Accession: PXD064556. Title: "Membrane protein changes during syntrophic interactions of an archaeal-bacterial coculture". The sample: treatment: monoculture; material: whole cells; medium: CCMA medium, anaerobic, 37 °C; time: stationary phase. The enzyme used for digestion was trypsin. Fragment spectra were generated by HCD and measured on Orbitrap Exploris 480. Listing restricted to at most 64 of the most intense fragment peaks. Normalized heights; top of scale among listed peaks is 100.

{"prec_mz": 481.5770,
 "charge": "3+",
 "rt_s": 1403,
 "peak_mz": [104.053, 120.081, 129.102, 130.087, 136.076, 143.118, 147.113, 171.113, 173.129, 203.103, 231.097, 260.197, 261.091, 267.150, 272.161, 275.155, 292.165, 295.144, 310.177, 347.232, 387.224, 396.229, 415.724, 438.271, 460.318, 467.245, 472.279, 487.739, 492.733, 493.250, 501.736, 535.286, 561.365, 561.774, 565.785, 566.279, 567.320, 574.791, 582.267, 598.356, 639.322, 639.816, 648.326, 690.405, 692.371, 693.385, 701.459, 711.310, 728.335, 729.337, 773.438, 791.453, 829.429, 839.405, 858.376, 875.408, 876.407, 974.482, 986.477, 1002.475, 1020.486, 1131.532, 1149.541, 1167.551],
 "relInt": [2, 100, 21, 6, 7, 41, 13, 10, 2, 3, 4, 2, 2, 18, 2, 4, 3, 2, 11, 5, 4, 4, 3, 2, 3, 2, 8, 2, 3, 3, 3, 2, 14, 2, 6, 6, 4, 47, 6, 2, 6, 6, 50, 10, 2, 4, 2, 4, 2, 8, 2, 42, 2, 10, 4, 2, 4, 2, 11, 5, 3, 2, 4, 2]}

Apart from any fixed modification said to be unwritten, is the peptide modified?
No, there is none to report.

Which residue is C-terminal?
K, lysine.

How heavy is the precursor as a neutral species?
1441.709 Da [(m/z − 1.00728) × 3].

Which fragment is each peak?
mz,ion
120.081,Imm-F
129.102,y1-H2O
130.087,y1-NH3
136.076,Imm-Y
147.113,y1
267.150,a2
275.155,y4-H2O²⁺
292.165,y2-H2O
295.144,b2
310.177,y2
438.271,y3
467.245,internal-FYR
565.785,y8-H2O²⁺
566.279,y8-NH3²⁺
567.320,y4
574.791,y8²⁺
582.267,internal-YRFD
639.322,y9-H2O²⁺
639.816,y9-NH3²⁺
648.326,y9²⁺
876.407,b6

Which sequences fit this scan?
FFYRFDEKYK
How sure: firm, 99%
Probable co-eluting peptide: GITETISLK, 2+, precursor 481.28. Ions: b2 171.113, y2 260.197, b3 272.161, y3 347.232, y5 561.365, y6 690.405, y7 791.453